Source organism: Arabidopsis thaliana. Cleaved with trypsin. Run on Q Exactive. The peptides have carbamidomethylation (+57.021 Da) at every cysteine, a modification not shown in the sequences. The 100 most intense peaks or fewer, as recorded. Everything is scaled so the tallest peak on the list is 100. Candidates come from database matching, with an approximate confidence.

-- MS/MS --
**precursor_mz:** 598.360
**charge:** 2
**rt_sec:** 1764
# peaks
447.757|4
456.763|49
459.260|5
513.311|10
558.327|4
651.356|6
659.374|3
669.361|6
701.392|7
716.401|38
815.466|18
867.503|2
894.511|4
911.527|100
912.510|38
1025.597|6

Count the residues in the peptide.
A total of 13 residues.

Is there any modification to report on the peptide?
No, nothing to report.

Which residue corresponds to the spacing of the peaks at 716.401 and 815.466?
The gap comes to 99.065. The residue that fits is valine (V), residue mass 99.068.

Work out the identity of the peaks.
- y10-H2O++, 447.757
- y10++, 456.763
- y5, 459.260
- y11++, 513.311
- y6, 558.327
- y7, 659.374
- y8, 716.401
- y9, 815.466
- y10-H2O, 894.511
- y10, 912.510
- y11, 1025.597

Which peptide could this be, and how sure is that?
AVLPVGTVSGAPK [almost certain]

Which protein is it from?
Anthranilate synthase alpha subunit 2, chloroplastic (ASA2, P32069), residues 489 to 501; it is shared, with other genes numbering 2.

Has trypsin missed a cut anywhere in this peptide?
No missed sites.

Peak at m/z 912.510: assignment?
It is y10 at m/z 912.510: the last 10 residues (PVGTVSGAPK), charge 1+.